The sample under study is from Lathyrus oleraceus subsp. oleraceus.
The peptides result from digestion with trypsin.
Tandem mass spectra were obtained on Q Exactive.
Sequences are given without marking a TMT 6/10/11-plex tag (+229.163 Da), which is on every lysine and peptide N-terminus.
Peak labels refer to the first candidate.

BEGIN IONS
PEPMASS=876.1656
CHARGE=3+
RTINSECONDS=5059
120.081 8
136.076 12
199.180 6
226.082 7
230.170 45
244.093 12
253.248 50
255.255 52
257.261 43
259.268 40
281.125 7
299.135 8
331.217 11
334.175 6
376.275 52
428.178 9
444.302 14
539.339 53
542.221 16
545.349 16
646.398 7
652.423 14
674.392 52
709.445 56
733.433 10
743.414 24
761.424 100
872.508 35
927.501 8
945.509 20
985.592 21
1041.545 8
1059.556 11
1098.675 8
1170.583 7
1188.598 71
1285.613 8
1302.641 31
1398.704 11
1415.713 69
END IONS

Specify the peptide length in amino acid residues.
Residues: 19.

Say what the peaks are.
y(1) +K (376.275) | y(2) +Y (539.339) | y(3) +L (652.423) | y(4) +G (709.445) | y(5) +Y (872.508) | y(6) +L (985.592) | y(7) +I (1098.675) | b(1) +T (331.217) | b(2) +L (444.302) | b(3) +T (545.349) | b(4) +E (674.392) | b(5) +S (761.424) | b(7) +PS (945.509) | b(8) +N (1059.556) | b(9) +E (1188.598) | b(10) +N (1302.641) | b(11) +L (1415.713) | b(5)-H2O (743.414) | b(7)-H2O (927.501) | b(8)-H2O (1041.545) | b(9)-H2O (1170.583) | b(10)-NH3 (1285.613) | b(11)-NH3 (1398.704) | a(4) (646.398) | a(5) (733.433) | int(NE-H2O) (226.082) | int(NE) (244.093) | int(PSN-H2O) (281.125) | int(PSN) (299.135) | int(LYG) (334.175) | int(PSNE) (428.178) | int(PSNEN) (542.221) | imm Y (136.076) | tag ion (230.170)

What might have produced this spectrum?
TLTESPSNENLLILYGLYK [very strong]

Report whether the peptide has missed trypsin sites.
Missed cleavages: none.